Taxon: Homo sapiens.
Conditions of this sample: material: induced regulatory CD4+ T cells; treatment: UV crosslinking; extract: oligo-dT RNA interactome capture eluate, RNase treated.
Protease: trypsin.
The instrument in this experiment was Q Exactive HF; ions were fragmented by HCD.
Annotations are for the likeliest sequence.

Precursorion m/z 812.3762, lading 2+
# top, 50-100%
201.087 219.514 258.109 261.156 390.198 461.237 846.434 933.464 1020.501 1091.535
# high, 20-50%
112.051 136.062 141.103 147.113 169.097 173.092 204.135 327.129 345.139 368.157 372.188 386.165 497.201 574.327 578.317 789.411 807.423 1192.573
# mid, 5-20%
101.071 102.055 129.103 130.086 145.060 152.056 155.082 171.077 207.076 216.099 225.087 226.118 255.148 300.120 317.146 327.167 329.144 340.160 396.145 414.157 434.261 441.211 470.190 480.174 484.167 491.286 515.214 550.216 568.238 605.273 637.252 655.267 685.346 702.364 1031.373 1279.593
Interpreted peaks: y1 = 147.113 | y2 = 204.135 | y3 = 390.198 | y4 = 461.237 | y5 = 574.327 | y7 = 789.411 | y8 = 846.434 | y9 = 933.464 | y10 = 1020.501 | y11 = 1091.535 | y12 = 1192.573 | b2 = 201.087 | b3 = 258.109 | b4 = 345.139 | y1-H2O = 129.103 | y1-NH3 = 130.086 | y3-H2O = 372.188 | y6-NH3 = 685.346 | b4-H2O = 327.129 | b5-H2O = 414.157 | b6-H2O = 515.214 | a2 = 173.092 | a4 = 317.146 | int GS = 145.060 | int SQ = 216.099 | imm. Q = 101.071 | imm. E = 102.055
Peptide: AEGSSTASSGSQLAE(+57.02)GK
ID confidence: moderate, 70%